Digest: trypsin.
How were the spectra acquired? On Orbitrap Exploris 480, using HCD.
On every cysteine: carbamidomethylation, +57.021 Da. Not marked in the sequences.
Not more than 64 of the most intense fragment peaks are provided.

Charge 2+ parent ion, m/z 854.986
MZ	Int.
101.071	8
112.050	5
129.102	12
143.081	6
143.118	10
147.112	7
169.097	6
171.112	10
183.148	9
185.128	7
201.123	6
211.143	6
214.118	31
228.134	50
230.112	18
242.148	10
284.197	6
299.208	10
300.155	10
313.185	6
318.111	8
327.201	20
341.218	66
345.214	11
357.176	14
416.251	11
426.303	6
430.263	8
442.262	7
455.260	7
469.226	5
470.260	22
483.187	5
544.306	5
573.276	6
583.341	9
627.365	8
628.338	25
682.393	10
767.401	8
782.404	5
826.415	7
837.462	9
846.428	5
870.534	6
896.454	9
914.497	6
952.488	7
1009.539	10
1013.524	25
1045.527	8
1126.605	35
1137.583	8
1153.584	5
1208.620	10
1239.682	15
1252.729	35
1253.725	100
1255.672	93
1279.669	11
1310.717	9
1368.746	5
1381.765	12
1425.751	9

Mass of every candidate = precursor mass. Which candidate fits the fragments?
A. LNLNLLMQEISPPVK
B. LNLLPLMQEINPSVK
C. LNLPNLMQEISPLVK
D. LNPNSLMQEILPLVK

LNLLPLMQEINPSVK, listed as B. The number of matched b and y ions is 5 for A, 10 for B, 4 for C and 2 for D.

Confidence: near certain, 99%
Identified fragments:
* 101.071 = immonium Q
* 129.102 = y1-H2O
* 147.112 = y1
* 228.134 = b2
* 341.218 = b3
* 357.176 = int EIN
* 430.263 = y4
* 544.306 = y5
* 628.338 = y11++
* 914.497 = y8
* 1045.527 = y9
* 1255.672 = y11
* 1368.746 = y12
Likely also present: AAALQPGEVLLLENLR, charge 2, m/z 854.00; its peaks: b2 143.081, b3 214.118, b4 327.201, b5 455.260, y7 870.534, y11 1252.729